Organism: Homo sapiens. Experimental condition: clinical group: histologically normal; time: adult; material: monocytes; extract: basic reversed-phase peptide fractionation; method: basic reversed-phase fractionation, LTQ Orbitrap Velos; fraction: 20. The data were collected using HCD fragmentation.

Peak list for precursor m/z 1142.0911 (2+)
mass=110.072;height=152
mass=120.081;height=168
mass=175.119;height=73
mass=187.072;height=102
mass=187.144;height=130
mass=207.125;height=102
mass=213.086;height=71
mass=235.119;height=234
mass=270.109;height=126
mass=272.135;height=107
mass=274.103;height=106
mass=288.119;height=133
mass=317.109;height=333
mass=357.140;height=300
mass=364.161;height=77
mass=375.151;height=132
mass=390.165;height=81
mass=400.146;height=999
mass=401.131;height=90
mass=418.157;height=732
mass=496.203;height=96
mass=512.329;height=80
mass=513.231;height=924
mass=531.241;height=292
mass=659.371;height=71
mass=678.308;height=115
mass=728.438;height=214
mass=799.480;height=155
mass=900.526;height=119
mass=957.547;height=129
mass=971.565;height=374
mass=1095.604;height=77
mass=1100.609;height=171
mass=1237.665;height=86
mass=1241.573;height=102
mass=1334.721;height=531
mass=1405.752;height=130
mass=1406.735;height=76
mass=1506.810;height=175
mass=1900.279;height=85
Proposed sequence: [Carbamyl]-SGETIFVTAPHEATAGIIGVNR [0.99]
Error: +0.9 ppm; Matched intensity: 81%; Protein's organism: Homo sapiens; Precursor neutral mass: 2282.168 Da; Residues whose order the peaks leave open: S1-E3, G16-N21
Peak identities:
* 400.146 = b4-H2O
* 513.231 = b5-H2O
* 418.157 = b4
* 1334.721 = y13
* 971.565 = y10
* 317.109 = b3
* 531.241 = b5
* 235.119 = int PH
* 728.438 = y7
* 1506.810 = y15
* 1100.609 = y11
* 120.081 = imm(F)
* 799.480 = y8
* 110.072 = imm(H)
* 288.119 = int GET
* 1405.752 = y14
* 270.109 = int GET-H2O
* 900.526 = y9
* 678.308 = b6
* 272.135 = y2-NH3
* 187.072 = int GE
* 207.125 = int PH-CO
* 1237.665 = y12
* 390.165 = a4
* 364.161 = int PHE
* 175.119 = y1